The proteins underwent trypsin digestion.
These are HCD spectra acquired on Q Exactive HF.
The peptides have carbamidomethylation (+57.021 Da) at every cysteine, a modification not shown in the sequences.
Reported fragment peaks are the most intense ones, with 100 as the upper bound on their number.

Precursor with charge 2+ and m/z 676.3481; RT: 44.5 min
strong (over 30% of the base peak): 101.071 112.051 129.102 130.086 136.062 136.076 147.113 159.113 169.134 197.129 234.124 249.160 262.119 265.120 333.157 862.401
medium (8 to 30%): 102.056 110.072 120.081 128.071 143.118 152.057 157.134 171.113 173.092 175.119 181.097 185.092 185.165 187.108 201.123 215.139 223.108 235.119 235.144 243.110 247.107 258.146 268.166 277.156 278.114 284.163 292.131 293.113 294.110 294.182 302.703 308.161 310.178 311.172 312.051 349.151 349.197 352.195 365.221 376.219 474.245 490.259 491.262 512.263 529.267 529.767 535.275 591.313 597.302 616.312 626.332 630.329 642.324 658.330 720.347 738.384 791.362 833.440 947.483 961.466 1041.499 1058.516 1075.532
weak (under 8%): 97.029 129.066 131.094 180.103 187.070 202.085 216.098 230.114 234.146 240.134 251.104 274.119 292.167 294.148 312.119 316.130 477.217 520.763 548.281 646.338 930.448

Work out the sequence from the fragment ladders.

The 2+ precursor at m/z 676.3481 corresponds to a neutral mass of 1350.682 Da.

With water plus a proton (19.018) as the starting point, the y ladder from the C-terminus reads:
y1 147.113: +128.095 = K
y3 376.219: +229.106 = a gap that could be Q + T
y4 490.259: +114.040 = N
y5 591.313: +101.054 = T
y6 720.347: +129.034 = E
y7 833.440: +113.093 = L/I
y8 947.483: +114.043 = N
y9 1075.532: +128.049 = Q
From: last y ion; to: whole peptide (MH+); difference: 276.16 = a gap that could be L/I + Y

Reading, N- to C-terminus: <276.16>QNLETN<229.106>K (unresolved stretches are given as masses). L = Leu or Ile.

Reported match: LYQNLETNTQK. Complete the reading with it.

Gap 276.16 -> LY (276.147)
Gap 229.106 -> TQ (229.106)
Its calculated mass is 1350.678 Da, and the precursor gives 1350.682.

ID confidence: 99%
Assignments:
147.113,y1
376.219,y3
490.259,y4
591.313,y5
720.347,y6
833.440,y7
947.483,y8
474.245,y8++
1075.532,y9
277.156,b2
129.102,y1-H2O
130.086,y1-NH3
258.146,y2-NH3
930.448,y8-NH3
1058.516,y9-NH3
529.267,y9-H2O++
529.767,y9-NH3++
249.160,a2
101.071,Q immonium
102.056,E immonium
136.076,Y immonium